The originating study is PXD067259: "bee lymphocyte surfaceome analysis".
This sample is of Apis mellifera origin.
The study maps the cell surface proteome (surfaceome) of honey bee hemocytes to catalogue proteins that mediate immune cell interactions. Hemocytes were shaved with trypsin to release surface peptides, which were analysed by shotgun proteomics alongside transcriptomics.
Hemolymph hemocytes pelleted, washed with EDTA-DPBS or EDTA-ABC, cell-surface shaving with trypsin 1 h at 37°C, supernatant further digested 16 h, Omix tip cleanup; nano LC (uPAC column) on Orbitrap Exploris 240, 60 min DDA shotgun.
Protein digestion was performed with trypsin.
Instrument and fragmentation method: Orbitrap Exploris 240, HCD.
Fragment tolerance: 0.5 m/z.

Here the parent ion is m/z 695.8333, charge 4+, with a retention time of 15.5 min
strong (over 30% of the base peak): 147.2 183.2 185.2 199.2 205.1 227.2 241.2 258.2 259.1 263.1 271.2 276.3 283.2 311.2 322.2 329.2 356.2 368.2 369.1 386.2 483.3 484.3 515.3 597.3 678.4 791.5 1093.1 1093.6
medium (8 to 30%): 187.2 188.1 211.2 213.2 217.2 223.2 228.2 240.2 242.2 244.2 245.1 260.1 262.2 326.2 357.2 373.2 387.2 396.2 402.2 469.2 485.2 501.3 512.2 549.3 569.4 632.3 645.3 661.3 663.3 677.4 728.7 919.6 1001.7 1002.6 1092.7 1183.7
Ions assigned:
ion	m/z
y1	147.2
y2	276.3
y5	663.3
y6	791.5
y6^2	396.2
y8	1001.7
y8^2	501.3
y18^2	1092.7
b2	211.2
b4	469.2
b5	597.3
y5-H2O	645.3
b3-H2O	322.2
b6-NH3	677.4
a2	183.2
a5	569.4
y8 isotope	1002.6
Peptide: LPEEQPTEEQRPSEEPIKEEEEK
Confidence: 90%
Molecular formula: C117H186N30O48
Bond coverage: 8 of 22
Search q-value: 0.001
Taxon: Apis mellifera
Precursor neutral mass: 2779.304 Da